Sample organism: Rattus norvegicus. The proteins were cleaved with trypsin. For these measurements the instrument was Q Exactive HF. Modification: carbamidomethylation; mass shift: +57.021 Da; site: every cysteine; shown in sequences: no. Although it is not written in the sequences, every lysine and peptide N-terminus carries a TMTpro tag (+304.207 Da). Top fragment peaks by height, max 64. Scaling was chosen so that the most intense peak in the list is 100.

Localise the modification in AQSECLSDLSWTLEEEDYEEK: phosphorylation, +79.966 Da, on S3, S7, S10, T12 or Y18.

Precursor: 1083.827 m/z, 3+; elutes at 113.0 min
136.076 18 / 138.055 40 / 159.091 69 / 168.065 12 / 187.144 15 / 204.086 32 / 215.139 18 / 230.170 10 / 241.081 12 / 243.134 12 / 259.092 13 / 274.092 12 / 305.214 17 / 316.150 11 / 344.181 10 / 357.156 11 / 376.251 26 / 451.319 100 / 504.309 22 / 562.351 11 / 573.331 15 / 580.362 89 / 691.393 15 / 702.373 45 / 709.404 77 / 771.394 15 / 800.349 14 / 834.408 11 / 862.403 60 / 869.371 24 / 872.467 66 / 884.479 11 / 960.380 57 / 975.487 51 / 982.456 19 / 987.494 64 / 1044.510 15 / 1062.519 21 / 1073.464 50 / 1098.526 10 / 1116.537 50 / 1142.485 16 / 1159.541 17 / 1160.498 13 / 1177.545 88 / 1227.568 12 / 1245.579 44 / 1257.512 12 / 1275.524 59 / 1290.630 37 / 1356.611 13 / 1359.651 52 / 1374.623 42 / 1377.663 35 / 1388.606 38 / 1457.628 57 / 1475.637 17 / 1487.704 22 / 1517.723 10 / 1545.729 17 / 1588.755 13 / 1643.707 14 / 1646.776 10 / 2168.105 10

S3 bears the modification, and the peptide is AQS(ph)ECLSDLSWTLEEEDYEEK. On the basis of b4 at 800.349, b5 at 960.380 and b6 at 1073.464, the site that fits is S3, not S7. b5 at 960.380, b6 at 1073.464 and b8 at 1275.524: consistent with S3, not with S10. b5 at 960.380, b6 at 1073.464 and b8 at 1275.524 will fit S3 but will not fit T12.

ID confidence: almost certain, 99%
Explained peaks:
| m/z | ion |
|---|---|
| 451.319 | y1 |
| 580.362 | y2 |
| 709.404 | y3 |
| 872.467 | y4 |
| 987.494 | y5 |
| 1116.537 | y6 |
| 1245.579 | y7 |
| 1374.623 | y8 |
| 1487.704 | y9 |
| 1588.755 | y10 |
| 376.251 | b1 |
| 504.309 | b2 |
| 800.349 | b4 |
| 960.380 | b5 |
| 1073.464 | b6 |
| 1160.498 | b7 |
| 1275.524 | b8 |
| 1388.606 | b9 |
| 1475.637 | b10 |
| 562.351 | y2-H2O |
| 691.393 | y3-H2O |
| 1098.526 | y6-H2O |
| 1227.568 | y7-H2O |
| 1356.611 | y8-H2O |
| 573.331 | b3-H3PO4 |
| 702.373 | b4-H3PO4 |
| 862.403 | b5-H3PO4 |
| 975.487 | b6-H3PO4 |
| 1062.519 | b7-H3PO4 |
| 1142.485 | b7-H2O |
| 1177.545 | b8-H3PO4 |
| 1257.512 | b8-H2O |
| 1290.630 | b9-H3PO4 |
| 1377.663 | b10-H3PO4 |
| 1457.628 | b10-H2O |
| 1643.707 | b11-H2O |
| 187.144 | internal TL-CO |
| 215.139 | internal TL |
| 241.081 | internal EE-H2O |
| 243.134 | internal LE |
| 259.092 | internal EE |
| 316.150 | internal LSD |
| 344.181 | internal TLE |
| 136.076 | Y immonium |
| 159.091 | W immonium |
| 305.214 | intact tag |